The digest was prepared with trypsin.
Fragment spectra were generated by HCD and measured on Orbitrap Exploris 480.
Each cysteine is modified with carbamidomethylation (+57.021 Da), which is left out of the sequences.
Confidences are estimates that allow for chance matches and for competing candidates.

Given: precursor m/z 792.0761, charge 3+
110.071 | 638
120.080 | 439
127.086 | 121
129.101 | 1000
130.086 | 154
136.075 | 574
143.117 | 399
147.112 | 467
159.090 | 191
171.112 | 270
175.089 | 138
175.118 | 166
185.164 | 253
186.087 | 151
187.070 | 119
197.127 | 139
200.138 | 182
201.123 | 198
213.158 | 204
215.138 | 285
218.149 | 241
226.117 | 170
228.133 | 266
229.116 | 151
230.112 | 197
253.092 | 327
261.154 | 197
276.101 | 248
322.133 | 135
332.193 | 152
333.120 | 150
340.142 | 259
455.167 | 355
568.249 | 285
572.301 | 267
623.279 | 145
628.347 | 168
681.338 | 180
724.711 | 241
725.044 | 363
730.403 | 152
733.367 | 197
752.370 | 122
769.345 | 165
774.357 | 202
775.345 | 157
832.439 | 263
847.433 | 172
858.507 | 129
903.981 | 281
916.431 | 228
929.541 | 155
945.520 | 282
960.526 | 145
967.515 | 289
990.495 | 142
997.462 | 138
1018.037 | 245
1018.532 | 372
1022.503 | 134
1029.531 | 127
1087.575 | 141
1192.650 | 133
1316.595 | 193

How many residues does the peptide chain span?
The peptide has 22 residues.

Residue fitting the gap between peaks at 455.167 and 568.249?
The separation is 113.082, consistent with leucine or isoleucine (L/I) at residue mass 113.084.

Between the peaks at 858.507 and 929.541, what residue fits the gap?
They sit 71.034 apart, and that matches alanine (A) (residue mass 71.037).

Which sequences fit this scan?
AMHDIIASDTFDKAKAEAQIAK (confidence 99%)

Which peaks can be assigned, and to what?
147.112 → y1
218.149 → y2
730.403 → y7
858.507 → y8
929.541 → y9
847.433 → y16++
903.981 → y17++
960.526 → y18++
1018.037 → y19++
724.711 → y20+++
340.142 → b3
455.167 → b4
568.249 → b5
681.338 → b6
752.370 → b7
1022.503 → b19++
129.101 → y1-H2O
130.086 → y1-NH3
200.138 → y2-H2O
201.123 → y2-NH3
322.133 → b3-H2O
175.089 → a2
110.071 → imm. H
120.080 → imm. F
725.044 → y20+++ isotope
1018.532 → y19++ isotope